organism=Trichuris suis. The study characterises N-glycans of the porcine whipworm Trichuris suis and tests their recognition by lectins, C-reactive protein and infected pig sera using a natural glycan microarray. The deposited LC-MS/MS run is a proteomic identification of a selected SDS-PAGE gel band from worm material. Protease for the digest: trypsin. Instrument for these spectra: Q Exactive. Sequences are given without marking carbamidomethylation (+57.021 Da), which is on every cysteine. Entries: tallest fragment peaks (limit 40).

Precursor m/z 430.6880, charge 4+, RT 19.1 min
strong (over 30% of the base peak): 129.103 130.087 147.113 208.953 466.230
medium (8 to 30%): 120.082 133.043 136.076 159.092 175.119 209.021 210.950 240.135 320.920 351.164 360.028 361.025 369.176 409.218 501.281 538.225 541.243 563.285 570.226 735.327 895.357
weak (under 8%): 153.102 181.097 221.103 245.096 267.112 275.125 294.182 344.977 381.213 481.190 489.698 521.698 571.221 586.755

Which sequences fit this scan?
EEKPPPM[Oxidation]CGHCSFK
ID confidence: very strong, 98%

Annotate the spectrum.
129.10 [y1-H2O]; 466.23 [b4-H2O]; 130.09 [y1-NH3]; 147.11 [y1]; 563.29 [b5-H2O]; 538.23 [y9-CH4SO(2+)]; 541.24 [y4]; 369.18 [b3-H2O]; 120.08 [immonium F]; 133.04 [immonium C(cam)]; 570.23 [y9(2+)]; 895.36 [y7]; 735.33 [y6]; 294.18 [y2]; 381.21 [y3]; 489.70 [y8-CH4SO(2+)]; 521.70 [y8(2+)]

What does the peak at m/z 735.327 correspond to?
That's y6 at m/z 735.327, in other words the last 6 residues (GHCSFK), charge 1+.

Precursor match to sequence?
Theoretical m/z 430.6876; mass error +0.8 ppm.

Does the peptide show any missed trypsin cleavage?
No, none.